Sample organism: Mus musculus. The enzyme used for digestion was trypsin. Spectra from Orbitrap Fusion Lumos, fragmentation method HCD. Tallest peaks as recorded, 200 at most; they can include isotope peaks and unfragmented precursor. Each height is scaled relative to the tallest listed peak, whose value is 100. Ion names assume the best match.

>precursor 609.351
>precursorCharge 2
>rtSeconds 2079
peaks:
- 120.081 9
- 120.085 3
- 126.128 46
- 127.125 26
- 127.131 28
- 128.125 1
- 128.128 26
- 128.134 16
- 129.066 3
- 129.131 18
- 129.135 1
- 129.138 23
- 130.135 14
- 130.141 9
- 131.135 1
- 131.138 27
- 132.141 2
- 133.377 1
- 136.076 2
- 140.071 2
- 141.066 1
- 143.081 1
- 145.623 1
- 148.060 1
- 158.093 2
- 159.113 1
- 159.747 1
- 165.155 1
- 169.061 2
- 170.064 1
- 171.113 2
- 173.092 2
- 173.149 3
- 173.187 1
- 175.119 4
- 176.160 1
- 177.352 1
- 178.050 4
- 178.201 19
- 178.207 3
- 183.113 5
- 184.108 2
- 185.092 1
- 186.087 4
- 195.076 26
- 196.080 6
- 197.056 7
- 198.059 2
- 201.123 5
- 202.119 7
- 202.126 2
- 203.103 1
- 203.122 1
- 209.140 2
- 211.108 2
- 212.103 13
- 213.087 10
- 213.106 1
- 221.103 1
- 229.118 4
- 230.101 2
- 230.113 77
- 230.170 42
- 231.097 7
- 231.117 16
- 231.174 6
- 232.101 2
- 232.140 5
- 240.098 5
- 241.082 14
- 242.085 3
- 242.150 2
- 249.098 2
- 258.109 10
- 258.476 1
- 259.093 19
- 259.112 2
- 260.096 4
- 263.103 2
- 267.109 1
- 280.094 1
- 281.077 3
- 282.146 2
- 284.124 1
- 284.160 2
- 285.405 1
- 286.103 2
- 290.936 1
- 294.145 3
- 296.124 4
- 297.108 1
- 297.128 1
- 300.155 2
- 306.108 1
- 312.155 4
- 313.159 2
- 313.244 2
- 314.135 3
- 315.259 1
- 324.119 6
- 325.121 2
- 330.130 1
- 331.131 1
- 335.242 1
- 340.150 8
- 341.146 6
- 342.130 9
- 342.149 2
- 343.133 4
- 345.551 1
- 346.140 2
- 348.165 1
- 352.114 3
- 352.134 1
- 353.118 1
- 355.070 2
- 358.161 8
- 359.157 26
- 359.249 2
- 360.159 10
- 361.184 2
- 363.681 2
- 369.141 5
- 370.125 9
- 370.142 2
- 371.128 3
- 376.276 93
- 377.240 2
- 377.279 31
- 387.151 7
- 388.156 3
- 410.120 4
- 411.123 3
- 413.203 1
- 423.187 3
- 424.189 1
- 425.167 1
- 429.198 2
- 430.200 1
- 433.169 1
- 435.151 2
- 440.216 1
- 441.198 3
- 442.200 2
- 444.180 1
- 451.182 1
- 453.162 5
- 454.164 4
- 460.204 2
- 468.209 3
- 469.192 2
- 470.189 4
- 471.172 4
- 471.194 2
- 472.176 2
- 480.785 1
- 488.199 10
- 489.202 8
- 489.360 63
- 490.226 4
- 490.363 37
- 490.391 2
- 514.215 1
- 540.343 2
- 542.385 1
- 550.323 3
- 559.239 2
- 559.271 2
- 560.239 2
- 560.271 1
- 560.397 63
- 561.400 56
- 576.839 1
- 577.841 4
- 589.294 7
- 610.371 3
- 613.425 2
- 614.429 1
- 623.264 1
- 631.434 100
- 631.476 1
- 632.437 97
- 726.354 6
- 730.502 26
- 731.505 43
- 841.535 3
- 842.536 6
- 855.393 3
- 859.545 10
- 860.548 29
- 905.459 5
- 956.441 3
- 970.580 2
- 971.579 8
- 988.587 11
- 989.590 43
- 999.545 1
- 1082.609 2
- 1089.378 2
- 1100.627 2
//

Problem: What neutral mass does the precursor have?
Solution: The value is 1216.687 Da, the product of (m/z − 1.00728) and 2.

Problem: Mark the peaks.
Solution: 376.276 is y1 +K[TMT6plex] | 489.360 is y2 +L | 560.397 is y3 +A | 631.434 is y4 +A | 730.502 is y5 +V | 859.545 is y6 +E | 988.587 is y7 +E | 230.113 is b2 +TQ | 359.157 is b3 +E | 488.199 is b4 +E | 359.249 is y1-17 | 542.385 is y3-18 | 613.425 is y4-18 | 841.535 is y6-18 | 970.580 is y7-18 | 212.103 is b2-18 | 213.087 is b2-17 | 341.146 is b3-18 | 342.130 is b3-17 | 470.189 is b4-18 | 471.172 is b4-17 | 202.119 is a2 | 460.204 is a4 | 143.081 is int. AA | 171.113 is int. VA | 201.123 is int. EV-28 | 211.108 is int. EV-18 | 229.118 is int. EV | 231.097 is int. EE-28 | 240.098 is int. QE-18 | 241.082 is int. EE-18 | 242.150 is int. VAA | 258.109 is int. QE | 259.093 is int. EE | 282.146 is int. EVA-18 | 300.155 is int. EVA | 340.150 is int. EEV-18 | 358.161 is int. EEV | 369.141 is int. QEE-18 | 387.151 is int. QEE | 429.198 is int. EEVA | 230.170 is whole tag | 126.128 is reporter | 127.125 is reporter | 127.131 is reporter | 128.125 is reporter | 128.128 is reporter | 128.134 is reporter | 129.131 is reporter | 129.135 is reporter | 129.138 is reporter | 130.135 is reporter | 130.141 is reporter | 131.135 is reporter | 131.138 is reporter | 132.141 is reporter iso1 | 202.126 is int. EV-28 iso1 | 203.122 is a2 iso1 | 213.106 is b2-18 iso1 | 231.117 is b2 iso1 | 231.174 is whole tag iso1 | 232.101 is int. EE-28 iso1 | 242.085 is int. EE-18 iso1 | 259.112 is int. QE iso1 | 260.096 is int. EE iso1 | 342.149 is b3-18 iso1 | 343.133 is b3-17 iso1 | 360.159 is b3 iso1 | 370.142 is int. QEE-18 iso1 | 377.279 is y1 iso1 | 388.156 is int. QEE iso1 | 430.200 is int. EEVA iso1 | 471.194 is b4-18 iso1 | 472.176 is b4-17 iso1 | 490.363 is y2 iso1 | 614.429 is y4-18 iso1

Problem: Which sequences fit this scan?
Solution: TQEEVAALK[TMT6plex]
Confidence in the match: near certain

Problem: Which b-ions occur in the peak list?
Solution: b2, b3 and b4.

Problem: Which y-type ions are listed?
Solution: y1, y2, y3, y4, y5, y6 and y7.